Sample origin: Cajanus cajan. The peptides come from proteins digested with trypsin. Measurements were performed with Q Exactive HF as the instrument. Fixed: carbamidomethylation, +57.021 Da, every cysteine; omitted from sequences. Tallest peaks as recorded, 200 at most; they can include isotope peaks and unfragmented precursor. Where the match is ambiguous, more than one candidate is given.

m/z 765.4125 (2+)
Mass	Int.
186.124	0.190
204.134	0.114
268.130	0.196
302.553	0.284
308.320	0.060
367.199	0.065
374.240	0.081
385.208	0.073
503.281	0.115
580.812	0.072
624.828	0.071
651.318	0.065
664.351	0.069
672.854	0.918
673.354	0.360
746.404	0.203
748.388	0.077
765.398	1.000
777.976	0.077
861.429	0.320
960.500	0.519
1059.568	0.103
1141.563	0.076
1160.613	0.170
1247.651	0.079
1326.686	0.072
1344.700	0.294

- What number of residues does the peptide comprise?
  It contains 15 residues.

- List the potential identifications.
  - GKPSTVVDKDEGLGK, 99%

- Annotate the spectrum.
  - 672.854: y13 2+
- 960.500: y9
- 673.354: y13 2+ isotope
- 861.429: y8
- 1344.700: y13
- 746.404: y7
- 186.124: b2
- 1160.613: y11
- 503.281: y5
- 204.134: y2
- 1059.568: y10
- 374.240: y4
- 1247.651: y12
- 385.208: PSTV internal
- 580.812: y11 2+
- 1326.686: b13

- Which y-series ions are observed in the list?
  y2, y4, y5, y7, y8, y9, y10, y11, y12 and y13.